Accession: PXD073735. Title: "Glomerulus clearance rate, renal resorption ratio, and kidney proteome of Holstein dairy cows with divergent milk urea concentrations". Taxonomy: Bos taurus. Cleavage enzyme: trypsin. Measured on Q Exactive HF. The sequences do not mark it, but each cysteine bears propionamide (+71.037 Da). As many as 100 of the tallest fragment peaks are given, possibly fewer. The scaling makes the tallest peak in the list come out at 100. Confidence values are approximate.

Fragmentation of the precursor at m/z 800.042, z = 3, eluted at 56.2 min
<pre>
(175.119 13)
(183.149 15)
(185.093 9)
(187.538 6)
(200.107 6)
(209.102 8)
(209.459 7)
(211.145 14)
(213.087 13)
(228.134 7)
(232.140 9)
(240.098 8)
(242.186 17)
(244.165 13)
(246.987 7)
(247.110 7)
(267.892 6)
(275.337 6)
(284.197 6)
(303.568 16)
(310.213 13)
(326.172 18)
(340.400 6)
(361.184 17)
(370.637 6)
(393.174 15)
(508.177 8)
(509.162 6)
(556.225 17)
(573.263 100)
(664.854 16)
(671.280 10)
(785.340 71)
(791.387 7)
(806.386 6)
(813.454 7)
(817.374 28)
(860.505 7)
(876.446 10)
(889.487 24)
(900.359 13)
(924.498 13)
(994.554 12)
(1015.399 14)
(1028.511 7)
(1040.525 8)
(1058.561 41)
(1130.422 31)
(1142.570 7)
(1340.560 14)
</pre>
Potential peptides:
1. KIPIVSSM[Oxidation]ADPLDDDPDPDEGR, 90%
Chemical formula: C100H160N26O40S
Calculated monoisotopic mass: 2397.1006 Da
Backbone bonds with an ion: 10 of 21
Species: Bos taurus
Measured neutral mass: 2397.104 Da
Peak labels: 175.119 (y1); 232.140 (y2); 361.184 (y3); 573.263 (y5); 785.340 (y7); 393.174 (y7 2+); 900.359 (y8); 1015.399 (y9); 1130.422 (y10); 1340.560 (y12); 242.186 (b2); 1058.561 (b10); 994.554 (b10-CH4SO); 183.149 (int. IP-CO); 185.093 (int. DP-CO); 211.145 (int. IP); 213.087 (int. DP); 310.213 (int. PIV); 326.172 (int. DPL); 556.225 (int. PLDDD)